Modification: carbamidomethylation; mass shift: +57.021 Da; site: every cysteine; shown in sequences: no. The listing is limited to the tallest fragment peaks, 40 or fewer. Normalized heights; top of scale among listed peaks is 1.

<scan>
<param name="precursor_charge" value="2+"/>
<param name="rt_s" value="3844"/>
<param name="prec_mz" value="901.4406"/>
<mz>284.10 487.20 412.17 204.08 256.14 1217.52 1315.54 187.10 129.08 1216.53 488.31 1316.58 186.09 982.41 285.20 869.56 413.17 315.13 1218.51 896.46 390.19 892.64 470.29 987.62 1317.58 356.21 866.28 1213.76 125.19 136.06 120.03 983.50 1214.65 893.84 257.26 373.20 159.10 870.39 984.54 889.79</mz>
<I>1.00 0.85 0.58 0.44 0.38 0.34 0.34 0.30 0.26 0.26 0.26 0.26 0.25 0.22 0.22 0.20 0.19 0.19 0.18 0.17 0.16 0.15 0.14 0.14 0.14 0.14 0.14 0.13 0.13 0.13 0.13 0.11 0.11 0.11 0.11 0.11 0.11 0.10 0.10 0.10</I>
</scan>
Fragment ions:
m/z 120.03: imm(F)
m/z 136.06: imm(Y)
m/z 159.10: imm(W)
m/z 186.09: y2-H2O+
m/z 204.08: y2+
m/z 373.20: y3-NH3+
m/z 390.19: y3+
m/z 487.20: y4+
m/z 488.31: y4+ 13C
m/z 892.64: precursor-H2O++
m/z 982.41: b8+
m/z 983.50: b8+ 13C
m/z 1216.53: b10+
m/z 1315.54: b11+
m/z 1316.58: b11+ 13C
Match: KAFCSFQIYAVPWQG - 90%
Modified residues: only the fixed ones; Bond coverage: 5 of 14; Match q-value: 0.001; Source protein: Cystatin-C (CST3, P01034); Taxon: Homo sapiens; Measured neutral mass: 1800.867 Da; Cleavage: one end was not made by the enzyme

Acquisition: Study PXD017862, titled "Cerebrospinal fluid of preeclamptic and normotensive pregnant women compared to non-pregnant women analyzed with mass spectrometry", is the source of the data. The biological material was derived from Homo sapiens. Recorded for this sample: material: cerebrospinal fluid. Digestion of the proteins employed trypsin. Instrument: Orbitrap Fusion Lumos, HCD. Low-resolution MS/MS; allow 0.5 m/z on fragment masses.